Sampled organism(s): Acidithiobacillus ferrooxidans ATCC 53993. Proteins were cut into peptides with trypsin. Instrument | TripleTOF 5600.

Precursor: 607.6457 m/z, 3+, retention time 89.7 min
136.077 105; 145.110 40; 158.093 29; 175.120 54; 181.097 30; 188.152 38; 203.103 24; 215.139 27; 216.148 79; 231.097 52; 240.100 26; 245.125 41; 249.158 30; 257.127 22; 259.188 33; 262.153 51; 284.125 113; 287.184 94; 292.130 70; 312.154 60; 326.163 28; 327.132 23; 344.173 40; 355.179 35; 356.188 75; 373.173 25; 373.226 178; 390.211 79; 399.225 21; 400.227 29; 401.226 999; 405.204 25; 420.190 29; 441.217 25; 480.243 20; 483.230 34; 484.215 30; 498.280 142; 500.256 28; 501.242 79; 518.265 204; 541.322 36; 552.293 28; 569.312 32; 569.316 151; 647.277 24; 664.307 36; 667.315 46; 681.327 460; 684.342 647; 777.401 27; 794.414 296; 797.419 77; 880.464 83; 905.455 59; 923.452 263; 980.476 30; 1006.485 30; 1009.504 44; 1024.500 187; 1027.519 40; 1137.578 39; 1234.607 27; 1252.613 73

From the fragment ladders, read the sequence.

The uncharged mass of the precursor at m/z 607.6457 (3+) is 1819.915 Da.

For the y series, read from the C-terminus and start from water plus a proton (19.018):
y1 175.120: +156.102 = R
y2 262.153: +87.033 = S
y3 390.211: +128.058 = Q
y4 518.265: +128.054 = Q
y5 681.327: +163.062 = Y
y6 794.414: +113.087 = L/I
y7 923.452: +129.038 = E
y8 1024.500: +101.048 = T
y9 1137.578: +113.078 = L/I
y10 1252.613: +115.035 = D
From the last y ion up to MH+: 568.31 = an open gap

Stepping through the b ions from the N-terminus, beginning from a proton (1.007):
b1 216.148: +215.141 = A with the terminal +144.10
b2 287.184: +71.036 = A
b3 401.226: +114.042 = N
b4 498.280: +97.054 = P
b5 569.316: +71.036 = A
b6 684.342: +115.026 = D
b7 797.419: +113.077 = L/I
b9 1027.519: +230.100 = maybe E + T, or M + V; order not shown

[iTRAQ4plex]-AANPADLTELYQQSR, calculated mass 1819.919 Da, is the peptide that was matched. Caveat: nothing in these steps tells L from I.

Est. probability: 0.99
Annotation: 175.120: y1; 262.153: y2; 390.211: y3; 518.265: y4; 681.327: y5; 794.414: y6; 923.452: y7; 1024.500: y8; 1137.578: y9; 1252.613: y10; 216.148: b1; 287.184: b2; 401.226: b3; 498.280: b4; 569.316: b5; 684.342: b6; 797.419: b7; 1027.519: b9; 158.093: y1-NH3; 245.125: y2-NH3; 500.256: y4-H2O; 501.242: y4-NH3; 664.307: y5-NH3; 777.401: y6-NH3; 905.455: y7-H2O; 1006.485: y8-H2O; 1234.607: y10-H2O; 552.293: b5-NH3; 667.315: b6-NH3; 880.464: b8-H2O; 1009.504: b9-H2O; 188.152: a1; 259.188: a2; 373.226: a3; 541.322: a5; 203.103: internal TE-CO; 215.139: internal LT; 231.097: internal TE; 284.125: internal PAD; 292.130: internal YQ; 420.190: internal YQQ; 136.077: immonium Y; 145.110: cleaved tag